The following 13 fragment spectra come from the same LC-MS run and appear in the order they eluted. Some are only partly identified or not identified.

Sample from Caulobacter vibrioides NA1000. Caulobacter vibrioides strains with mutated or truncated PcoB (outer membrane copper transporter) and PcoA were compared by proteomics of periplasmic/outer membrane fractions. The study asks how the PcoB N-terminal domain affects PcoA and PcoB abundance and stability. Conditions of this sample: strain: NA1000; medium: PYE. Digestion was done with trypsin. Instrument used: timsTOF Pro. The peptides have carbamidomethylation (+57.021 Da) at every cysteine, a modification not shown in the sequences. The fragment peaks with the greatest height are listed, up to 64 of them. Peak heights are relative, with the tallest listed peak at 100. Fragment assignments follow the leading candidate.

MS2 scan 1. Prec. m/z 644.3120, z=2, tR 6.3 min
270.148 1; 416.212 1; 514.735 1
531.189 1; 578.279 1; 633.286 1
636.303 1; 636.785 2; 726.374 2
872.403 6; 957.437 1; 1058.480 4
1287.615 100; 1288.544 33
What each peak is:
633.286	y6
872.403	y9 +PAA
1058.480	y11 +GE
416.212	b4
726.374	b8
578.279	b12++
270.148	b3-NH3
1287.615	p
Best candidate: TKGEPAAAN[Deamidated]DAKN, probability 75%; or TKGEPAAANDAKN[Deamidated], probability 5%
Same sequence; the site is what is uncertain.
From protein: Sec translocon accessory complex subunit YajC (CCNA_02071, A0A0H3CB17)

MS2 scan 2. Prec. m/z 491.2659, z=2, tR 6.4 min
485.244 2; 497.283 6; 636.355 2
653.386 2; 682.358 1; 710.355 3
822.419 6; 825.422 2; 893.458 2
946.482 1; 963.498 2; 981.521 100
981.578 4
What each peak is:
497.283	y4
653.386	y5 +R
485.244	b5
710.355	b7 +PQ
636.355	y5-NH3
822.419	y7-NH3
893.458	y8-NH3
682.358	a7
981.521	p
Best candidate: AAGERPQPR, probability 90%
Modified residues: none
Elemental formula: C40H68N16O13
Calculated mass: 980.5152 Da
Mass error: +2.1 ppm
Share of listed intensity explained: 93%
From protein: Stalk cross-band protein StpA (stpA, A0A0H3CCF8)
Order not fixed by the main ion series: A1-E4, P6-Q7, P8-R9

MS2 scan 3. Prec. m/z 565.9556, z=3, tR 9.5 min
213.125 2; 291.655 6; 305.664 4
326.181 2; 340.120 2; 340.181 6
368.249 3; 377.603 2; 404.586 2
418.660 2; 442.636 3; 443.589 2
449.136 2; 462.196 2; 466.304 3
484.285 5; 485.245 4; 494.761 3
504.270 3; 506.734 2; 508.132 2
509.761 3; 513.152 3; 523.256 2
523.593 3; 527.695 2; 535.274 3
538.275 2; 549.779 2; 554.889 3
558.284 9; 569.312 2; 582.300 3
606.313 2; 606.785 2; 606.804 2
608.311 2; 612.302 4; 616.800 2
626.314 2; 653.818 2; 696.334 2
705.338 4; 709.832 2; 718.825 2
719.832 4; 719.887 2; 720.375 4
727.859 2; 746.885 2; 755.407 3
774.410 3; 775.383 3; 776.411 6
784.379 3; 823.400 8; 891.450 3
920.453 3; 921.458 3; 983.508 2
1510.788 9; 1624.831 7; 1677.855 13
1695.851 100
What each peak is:
484.285	y4
823.400	y7 +SHN[Deamidated]
920.453	y8 +P
606.313	y11++ +PPP
719.887	y13++ +AR
755.407	y14++ +A
1624.831	y15 +D
485.245	b5
582.300	b6 +P
291.655	b6++
340.181	b7++ +P
776.411	b8 +P
606.785	b12++
718.825	b14++ +SH
775.383	b15++ +L
746.885	y14-NH3++
709.832	b14-H2O++
1695.851	p
921.458	y8 13C
Best candidate: ADAARPPPPSHN[Deamidated]SHLK, probability 95%
Modified residues: deamidation on N12
Elemental formula: C73H114N24O23
Calculated mass: 1694.8489 Da
Mass error: -2.3 ppm
Share of listed intensity explained: 55%
From protein: Stalk-specific protein X (stpX, A0A0H3C927)
Order not fixed by the main ion series: A4-R5, S10-N12, S13-H14

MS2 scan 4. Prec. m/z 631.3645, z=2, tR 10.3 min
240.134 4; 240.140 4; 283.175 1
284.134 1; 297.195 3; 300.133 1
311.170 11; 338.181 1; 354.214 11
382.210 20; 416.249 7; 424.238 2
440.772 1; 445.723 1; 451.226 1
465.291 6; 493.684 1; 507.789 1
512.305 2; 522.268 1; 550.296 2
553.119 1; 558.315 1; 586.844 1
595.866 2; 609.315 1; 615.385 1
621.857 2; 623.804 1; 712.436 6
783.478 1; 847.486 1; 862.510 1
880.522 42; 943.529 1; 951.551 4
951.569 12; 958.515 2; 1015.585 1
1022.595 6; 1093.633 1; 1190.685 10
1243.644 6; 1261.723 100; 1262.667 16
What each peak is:
416.249	y4
615.385	y6 +AK
712.436	y7 +P
783.478	y8 +A
880.522	y9 +P
440.772	y9++
951.569	y10 +A
1022.595	y11 +A
1093.633	y12 +A
1190.685	y13 +P
240.134	b3 +APA
311.170	b4 +A
382.210	b5 +A
550.296	b7 +PA
943.529	b11
507.789	b12++ +A
558.315	b13++ +T
862.510	y9-H2O
586.844	y13-H2O++
283.175	a4
354.214	a5
1261.723	p
Best candidate: APAAAPAPAKPATK, probability 99%
Modified residues: none
Elemental formula: C57H96N16O16
Calculated mass: 1260.7190 Da
Mass error: -3.6 ppm
Share of listed intensity explained: 80%
From protein: Stalk-specific protein X (stpX, A0A0H3C927)
Order not fixed by the main ion series: A9-K10

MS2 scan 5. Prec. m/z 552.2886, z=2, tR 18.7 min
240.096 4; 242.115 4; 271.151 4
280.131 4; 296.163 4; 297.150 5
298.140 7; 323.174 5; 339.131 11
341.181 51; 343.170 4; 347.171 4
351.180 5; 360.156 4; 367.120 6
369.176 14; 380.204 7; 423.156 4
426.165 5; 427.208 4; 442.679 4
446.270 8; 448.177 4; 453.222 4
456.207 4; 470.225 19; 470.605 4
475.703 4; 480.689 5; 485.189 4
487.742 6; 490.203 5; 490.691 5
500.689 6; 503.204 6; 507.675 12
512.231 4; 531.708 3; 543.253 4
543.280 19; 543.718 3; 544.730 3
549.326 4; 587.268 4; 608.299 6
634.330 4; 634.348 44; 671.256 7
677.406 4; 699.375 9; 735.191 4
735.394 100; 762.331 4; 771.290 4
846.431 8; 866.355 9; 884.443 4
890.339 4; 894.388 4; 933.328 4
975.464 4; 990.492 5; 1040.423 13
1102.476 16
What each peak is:
446.270	y4
634.348	y6 +ST
735.394	y7 +T
990.492	y10 +D[Dehydrated]SA
298.140	b3 +LD[Dehydrated]S
369.176	b4 +A
470.225	b5 +T
280.131	b3-H2O
341.181	a4
543.280	p-H2O++
Best candidate: LD[Dehydrated]SATSTSALR, probability 50%; or LDS[Dehydrated]ATSTSALR, probability 40%
Same sequence; the site is what is uncertain.

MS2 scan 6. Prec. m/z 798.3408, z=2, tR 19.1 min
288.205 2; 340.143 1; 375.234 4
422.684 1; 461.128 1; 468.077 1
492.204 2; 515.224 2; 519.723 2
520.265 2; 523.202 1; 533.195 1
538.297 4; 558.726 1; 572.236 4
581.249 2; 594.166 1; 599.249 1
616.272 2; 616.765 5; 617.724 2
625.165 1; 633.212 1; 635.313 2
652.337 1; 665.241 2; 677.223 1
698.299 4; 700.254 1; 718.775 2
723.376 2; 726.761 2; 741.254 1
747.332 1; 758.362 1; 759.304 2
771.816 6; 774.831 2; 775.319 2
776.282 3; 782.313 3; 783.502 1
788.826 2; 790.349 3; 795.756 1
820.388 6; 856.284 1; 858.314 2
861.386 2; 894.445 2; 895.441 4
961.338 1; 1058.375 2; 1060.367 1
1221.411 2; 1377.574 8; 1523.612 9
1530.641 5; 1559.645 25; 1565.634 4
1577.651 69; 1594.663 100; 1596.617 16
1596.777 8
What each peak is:
288.205	y2 +IR
375.234	y3 +S
538.297	y4 +Y
652.337	y5 +N
723.376	y6 +A
894.445	y8 +GN
581.249	y11++ +GGE[Cation:Al]
616.765	y12++ +A
698.299	y13++ +Y
492.204	b5
1058.375	b11
635.313	y5-NH3
820.388	y7-NH3
515.224	y9-H2O++
572.236	y11-H2O++
1377.574	y13-H2O
741.254	b8-H2O
856.284	b9-NH3
Best candidate: AEYAGGEGNANYSIR with an aluminium ion in place of three protons (+23.958 Da) (unlocalised), probability 90%
From protein: TonB-dependent receptor (CCNA_03248, A0A0H3CB68)

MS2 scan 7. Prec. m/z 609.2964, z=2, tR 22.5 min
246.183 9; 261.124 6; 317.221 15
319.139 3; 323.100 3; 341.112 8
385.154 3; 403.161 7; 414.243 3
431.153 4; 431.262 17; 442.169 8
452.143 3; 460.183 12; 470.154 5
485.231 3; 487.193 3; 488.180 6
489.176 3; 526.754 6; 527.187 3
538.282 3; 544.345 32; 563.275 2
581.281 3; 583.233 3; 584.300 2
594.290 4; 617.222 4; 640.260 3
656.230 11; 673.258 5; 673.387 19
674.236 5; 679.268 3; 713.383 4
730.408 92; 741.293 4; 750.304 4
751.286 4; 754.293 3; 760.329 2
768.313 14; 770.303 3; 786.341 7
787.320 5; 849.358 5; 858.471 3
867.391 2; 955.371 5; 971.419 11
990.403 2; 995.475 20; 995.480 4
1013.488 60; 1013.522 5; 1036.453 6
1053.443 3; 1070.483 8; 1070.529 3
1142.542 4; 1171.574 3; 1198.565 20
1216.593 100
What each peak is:
246.183	y2 +VK
317.221	y3 +A
431.262	y4 +N
544.345	y5 +I
673.387	y6 +E
730.408	y7 +G
1013.488	y10 +N[Ammonia-loss]GE
488.180	b5
674.236	b7 +GE
787.320	b8 +I
713.383	y7-NH3
995.480	y10-H2O
1142.542	y11-H2O
527.187	b6-H2O
656.230	b7-H2O
770.303	b8-NH3
955.371	b10-NH3
460.183	a5
341.112	int N[Ammonia-loss]GEG
431.153	int FN[Ammonia-loss]GE
Best candidate: GFN[Ammonia-loss]GEGEINAVK, probability 50%

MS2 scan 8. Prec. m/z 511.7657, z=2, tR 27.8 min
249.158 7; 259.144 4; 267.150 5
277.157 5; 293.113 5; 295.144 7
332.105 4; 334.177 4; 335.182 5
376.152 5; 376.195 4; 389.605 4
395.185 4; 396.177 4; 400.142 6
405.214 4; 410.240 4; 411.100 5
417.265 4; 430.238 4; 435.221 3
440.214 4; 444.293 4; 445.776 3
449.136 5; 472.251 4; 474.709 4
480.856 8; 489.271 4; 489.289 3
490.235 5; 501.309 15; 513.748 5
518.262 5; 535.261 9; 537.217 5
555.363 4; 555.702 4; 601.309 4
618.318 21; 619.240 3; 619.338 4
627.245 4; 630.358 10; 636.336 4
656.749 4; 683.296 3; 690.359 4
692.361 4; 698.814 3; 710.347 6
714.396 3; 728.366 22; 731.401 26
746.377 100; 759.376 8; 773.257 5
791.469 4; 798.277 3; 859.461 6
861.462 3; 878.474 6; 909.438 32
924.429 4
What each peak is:
376.195	y4
489.271	y5 +L
618.318	y6 +E
746.377	y8 +GA
909.438	y9 +Y
277.157	b2 +LY
334.177	b3 +G
405.214	b4 +A
472.251	y5-NH3
728.366	y8-H2O
259.144	b2-H2O
249.158	a2
Best candidate: LYGAELGGSR, probability 99%
Modified residues: none
Elemental formula: C44H71N13O15
Calculated mass: 1021.5193 Da
Mass error: -2.4 ppm
Share of listed intensity explained: 44%
From protein: TonB-dependent receptor (CCNA_03248, A0A0H3CB68)
Order not fixed by the main ion series: G7-R10

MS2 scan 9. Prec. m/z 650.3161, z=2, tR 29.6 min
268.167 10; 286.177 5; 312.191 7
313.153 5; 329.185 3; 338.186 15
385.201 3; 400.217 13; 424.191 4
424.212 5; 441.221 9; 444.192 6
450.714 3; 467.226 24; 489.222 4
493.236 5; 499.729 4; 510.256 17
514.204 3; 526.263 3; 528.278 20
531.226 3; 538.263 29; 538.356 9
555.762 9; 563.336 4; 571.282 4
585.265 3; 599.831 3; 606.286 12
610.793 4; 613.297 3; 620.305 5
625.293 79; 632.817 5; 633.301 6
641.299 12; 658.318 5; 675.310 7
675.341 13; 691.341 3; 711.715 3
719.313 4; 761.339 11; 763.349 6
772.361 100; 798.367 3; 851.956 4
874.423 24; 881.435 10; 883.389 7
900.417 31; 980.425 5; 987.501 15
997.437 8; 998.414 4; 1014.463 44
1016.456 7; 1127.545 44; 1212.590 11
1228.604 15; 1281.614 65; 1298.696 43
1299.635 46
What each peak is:
338.186	y2 +YR
467.226	y3 +E
538.263	y4 +A
625.293	y5 +S
313.153	y5++
772.361	y6 +F
900.417	y7 +Q
450.714	y7++
1014.463	y8 +N
1127.545	y9 +L
1228.604	y10 +T
286.177	b3 +ATL
400.217	b4 +N
528.278	b5 +Q
675.341	b6 +F
883.389	y7-NH3
997.437	y8-NH3
555.762	y9-NH3++
606.286	y10-NH3++
268.167	b3-H2O
658.318	b6-NH3
1299.635	p
Best candidate: ATLNQFSAEYR, probability 99%
Modified residues: none
Elemental formula: C57H86N16O19
Calculated mass: 1298.6255 Da
Mass error: -6.0 ppm
Share of listed intensity explained: 60%
From protein: TonB-dependent receptor (CCNA_00210, A0A0H3C4Q2)
Order not fixed by the main ion series: Y10-R11

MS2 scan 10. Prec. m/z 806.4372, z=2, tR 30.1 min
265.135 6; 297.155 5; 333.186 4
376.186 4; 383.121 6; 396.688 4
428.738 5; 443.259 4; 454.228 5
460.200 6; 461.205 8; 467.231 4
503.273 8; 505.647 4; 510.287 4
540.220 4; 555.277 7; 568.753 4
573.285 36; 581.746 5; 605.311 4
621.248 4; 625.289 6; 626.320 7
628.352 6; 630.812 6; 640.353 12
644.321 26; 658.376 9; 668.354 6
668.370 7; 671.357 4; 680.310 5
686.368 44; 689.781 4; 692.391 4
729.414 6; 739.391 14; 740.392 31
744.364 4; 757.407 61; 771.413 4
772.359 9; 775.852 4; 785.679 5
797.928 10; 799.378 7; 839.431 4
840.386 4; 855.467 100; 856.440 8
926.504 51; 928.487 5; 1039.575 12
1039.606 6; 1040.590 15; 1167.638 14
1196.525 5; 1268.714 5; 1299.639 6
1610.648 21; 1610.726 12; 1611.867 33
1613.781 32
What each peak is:
333.186	y3 +GTR
855.467	y8
926.504	y9 +A
1039.575	y10 +I
1167.638	y12 +GA
573.285	b6
686.368	b7 +I
757.407	b8 +A
644.321	y6-NH3
555.277	b6-H2O
668.354	b7-H2O
739.391	b8-H2O
740.392	b8-NH3
658.376	a7
729.414	a8
797.928	p-NH3++
1611.867	p
Best candidate: TQ[Deamidated]ITGAIAPPTVQGTR, probability 90%
Modified residues: deamidation on Q2
Elemental formula: C69H118N20O24
Calculated mass: 1610.8628 Da
Mass error: -1.8 ppm
Share of listed intensity explained: 60%
From protein: TonB dependent receptor (CCNA_02743, A0A0H3C9W4)
Order not fixed by the main ion series: T1-T4, G5-A6, P9-Q13, G14-R16

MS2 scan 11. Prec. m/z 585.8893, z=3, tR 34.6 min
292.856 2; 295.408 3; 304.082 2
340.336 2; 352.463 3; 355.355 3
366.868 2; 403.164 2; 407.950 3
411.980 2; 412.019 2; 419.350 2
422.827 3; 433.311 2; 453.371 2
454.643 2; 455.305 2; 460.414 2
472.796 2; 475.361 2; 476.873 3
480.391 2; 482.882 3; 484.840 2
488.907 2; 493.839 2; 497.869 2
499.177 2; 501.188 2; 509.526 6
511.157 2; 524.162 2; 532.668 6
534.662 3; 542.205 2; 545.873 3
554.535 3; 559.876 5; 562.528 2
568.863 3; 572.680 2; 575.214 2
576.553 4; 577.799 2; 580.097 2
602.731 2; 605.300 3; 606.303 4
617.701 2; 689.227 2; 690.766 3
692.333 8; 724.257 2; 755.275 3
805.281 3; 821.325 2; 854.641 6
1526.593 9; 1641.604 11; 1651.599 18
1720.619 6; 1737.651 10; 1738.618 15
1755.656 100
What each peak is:
605.300	y5
692.333	y6 +S
1526.593	y13
1641.604	y14 +D
755.275	y13-NH3++
1755.656	p
Best candidate: NDFDGFNTDSPEFGR and a calcium ion in place of two protons (+37.947 Da), position not fixed by the fragments, probability 40%

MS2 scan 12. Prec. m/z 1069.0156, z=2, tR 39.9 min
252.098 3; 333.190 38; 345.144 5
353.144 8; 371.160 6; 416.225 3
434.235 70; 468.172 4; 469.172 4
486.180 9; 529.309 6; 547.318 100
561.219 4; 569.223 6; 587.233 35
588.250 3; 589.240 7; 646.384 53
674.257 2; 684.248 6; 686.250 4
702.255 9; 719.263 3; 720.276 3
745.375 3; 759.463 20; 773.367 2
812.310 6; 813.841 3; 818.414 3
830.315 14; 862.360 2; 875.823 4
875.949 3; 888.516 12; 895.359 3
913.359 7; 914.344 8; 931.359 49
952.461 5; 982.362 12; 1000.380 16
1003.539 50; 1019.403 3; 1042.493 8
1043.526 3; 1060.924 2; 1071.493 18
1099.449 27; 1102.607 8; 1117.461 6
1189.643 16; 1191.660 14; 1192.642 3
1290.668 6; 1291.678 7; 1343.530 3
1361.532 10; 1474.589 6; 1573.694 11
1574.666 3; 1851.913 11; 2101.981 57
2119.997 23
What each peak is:
333.190	y3 +GTR
434.235	y4 +T
547.318	y5 +I
646.384	y6 +V
759.463	y7 +L
888.516	y8 +E
1003.539	y9 +D
1102.607	y10 +V
1189.643	y11 +S
1290.668	y12 +T
416.225	y4-H2O
529.309	y5-H2O
952.461	y18-H2O++
371.160	b4-NH3
486.180	b5-NH3
587.233	b6-NH3
702.255	b7-NH3
830.315	b8-NH3
931.359	b9-NH3
1117.461	b11-NH3
1361.532	b13-NH3
1474.589	b14-NH3
1573.694	b15-NH3
1291.678	y12 13C
Best candidate: QSATDTDQTSVDELVITGTR, probability 99%
Modified residues: none
Elemental formula: C86H145N25O38
Calculated mass: 2136.0182 Da
Mass error: -0.7 ppm
Share of listed intensity explained: 64%
From protein: TonB-dependent outer membrane receptor (CCNA_01738, A0A0H3C848)
Order not fixed by the main ion series: Q1-Q8, G18-R20

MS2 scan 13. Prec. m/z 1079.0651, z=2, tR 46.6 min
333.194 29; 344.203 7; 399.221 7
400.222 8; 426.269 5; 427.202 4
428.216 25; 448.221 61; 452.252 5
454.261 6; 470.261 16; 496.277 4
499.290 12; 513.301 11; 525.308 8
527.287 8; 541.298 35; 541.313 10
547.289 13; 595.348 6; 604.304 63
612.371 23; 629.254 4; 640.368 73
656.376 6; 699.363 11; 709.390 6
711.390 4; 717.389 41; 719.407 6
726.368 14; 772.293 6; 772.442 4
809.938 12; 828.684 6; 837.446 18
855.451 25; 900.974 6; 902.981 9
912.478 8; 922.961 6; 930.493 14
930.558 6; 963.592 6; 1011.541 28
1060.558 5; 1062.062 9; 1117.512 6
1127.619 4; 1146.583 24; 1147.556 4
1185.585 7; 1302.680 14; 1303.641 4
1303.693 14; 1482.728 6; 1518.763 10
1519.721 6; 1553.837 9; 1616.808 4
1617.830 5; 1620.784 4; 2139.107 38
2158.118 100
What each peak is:
333.194	y2 +WK
448.221	y3 +D
547.289	y4 +V
604.304	y5 +G
717.389	y6 +L
930.493	y8 +NV
1146.583	y10 +SQ[Deamidated]
1302.680	y12 +GV
1616.808	y15 +VSQ
900.974	y17++ +AL
428.216	b5
541.298	b6 +L
640.368	b7 +V
855.451	b9 +SQ
912.478	b10 +G
1011.541	b11 +V
1553.837	b16
709.390	b8-H2O
837.446	b9-H2O
400.222	a5
513.301	a6
612.371	a7
399.221	int DALV
1303.693	y12 13C
Best candidate: AVADALVSQGVSQ[Deamidated]NVLGVDWK, probability 95%
Modified residues: deamidation on Q13
Elemental formula: C95H153N25O32
Calculated mass: 2156.1113 Da
Mass error: +2.0 ppm
Share of listed intensity explained: 58%
From protein: Outer membrane protein (CCNA_03609, A0A0H3CCM9)
Order not fixed by the main ion series: A1-D4, S8-Q9, S12-Q13, N14-V15, W20-K21